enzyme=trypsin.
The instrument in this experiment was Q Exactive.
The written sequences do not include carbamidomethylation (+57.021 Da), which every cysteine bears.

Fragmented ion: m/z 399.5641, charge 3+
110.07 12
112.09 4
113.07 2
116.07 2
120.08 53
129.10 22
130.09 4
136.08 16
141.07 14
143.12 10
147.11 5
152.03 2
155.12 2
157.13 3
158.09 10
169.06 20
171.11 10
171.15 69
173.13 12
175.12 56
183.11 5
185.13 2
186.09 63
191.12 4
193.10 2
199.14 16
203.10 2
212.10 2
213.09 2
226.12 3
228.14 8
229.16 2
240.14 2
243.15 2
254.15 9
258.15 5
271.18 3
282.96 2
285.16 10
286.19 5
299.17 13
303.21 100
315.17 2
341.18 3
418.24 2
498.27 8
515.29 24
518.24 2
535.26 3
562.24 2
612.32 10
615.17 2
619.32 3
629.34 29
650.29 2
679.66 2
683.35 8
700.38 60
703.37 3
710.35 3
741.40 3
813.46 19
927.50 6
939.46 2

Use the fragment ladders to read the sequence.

With m/z 399.5641 and charge 3+, the precursor has a neutral mass of 1195.670 Da.

y fragments, read from the C-terminus, starting with one water and one proton (19.018):
y1 175.12: +156.10 = R
y2 303.21: +128.09 = K
y3 418.24: +115.03 = D
y4 515.29: +97.05 = P
y5 629.34: +114.05 = N
y6 700.38: +71.04 = A
y7 813.46: +113.08 = L/I
y8 927.50: +114.04 = N
Difference between MH+ and the last y ion: 269.18 = a mass that would fit L/I + R

The steps fix <gap 269.18>NLANPDKR, where a mass stands for residues that they leave open. I and L are not distinguished.

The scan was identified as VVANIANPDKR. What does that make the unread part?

Gap 269.18 -> VVA (269.174)
Calculated mass 1195.667 Da; observed 1195.670 Da.

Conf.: very strong, 99%
Peak annotations:
112.09 → imm R-NH3
143.12 → internal VA-CO
157.13 → internal IA-CO
158.09 → y1-NH3
171.11 → internal VA
171.15 → a2
175.12 → y1
185.13 → internal IA
186.09 → internal AN
199.14 → b2
212.10 → internal NP
213.09 → internal PD
228.14 → internal NI
258.15 → y4²⁺
285.16 → internal VAN
286.19 → y2-NH3
299.17 → internal ANI
303.21 → y2
315.17 → y5²⁺
341.18 → internal PDK
418.24 → y3
498.27 → y4-NH3
515.29 → y4
612.32 → y5-NH3
629.34 → y5
683.35 → y6-NH3
700.38 → y6
813.46 → y7
927.50 → y8